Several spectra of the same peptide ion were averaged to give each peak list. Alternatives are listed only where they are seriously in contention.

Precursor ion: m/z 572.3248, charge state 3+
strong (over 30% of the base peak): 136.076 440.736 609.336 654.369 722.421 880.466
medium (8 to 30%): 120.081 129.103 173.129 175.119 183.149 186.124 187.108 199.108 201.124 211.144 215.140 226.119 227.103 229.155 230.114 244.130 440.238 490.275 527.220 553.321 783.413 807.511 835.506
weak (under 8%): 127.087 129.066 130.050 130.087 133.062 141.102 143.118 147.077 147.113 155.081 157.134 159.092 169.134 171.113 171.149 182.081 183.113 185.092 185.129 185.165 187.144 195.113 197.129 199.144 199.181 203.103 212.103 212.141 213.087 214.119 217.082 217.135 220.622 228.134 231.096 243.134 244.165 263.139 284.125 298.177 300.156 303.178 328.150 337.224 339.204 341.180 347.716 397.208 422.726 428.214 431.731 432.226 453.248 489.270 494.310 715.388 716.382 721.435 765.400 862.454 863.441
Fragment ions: 175.119 y1+ | 303.178 y2+ | 440.238 y3+ | 220.622 y3++ | 553.321 y4+ | 654.369 y5+ | 783.413 y6+ | 880.466 y7+ | 440.736 y7++ | 494.310 b4+ | 609.336 b5+ | 722.421 b6+ | 835.506 b7+ | 765.400 y6-H2O+ | 862.454 y7-H2O+ | 863.441 y7-NH3+ | 431.731 y7-H2O++ | 432.226 y7-NH3++ | 807.511 a7+ | 183.149 int IP-CO | 187.144 int TL-CO | 197.129 int TL-H2O | 199.108 int PE-CO | 203.103 int ET-CO | 211.144 int IP | 213.087 int ET-H2O | 215.140 int TL | 227.103 int PE | 231.096 int ET | 328.150 int PET
Best match: E(-18.01)RILDIIPETLHQR - confident
Elemental formula: C76H127N23O22
Theoretical neutral mass: 1713.9526 Da
Intensity explained: 59%
Backbone bonds with an ion: 10 of 13

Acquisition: Sampled organism(s): Escherichia coli. How were the ions fragmented? By HCD.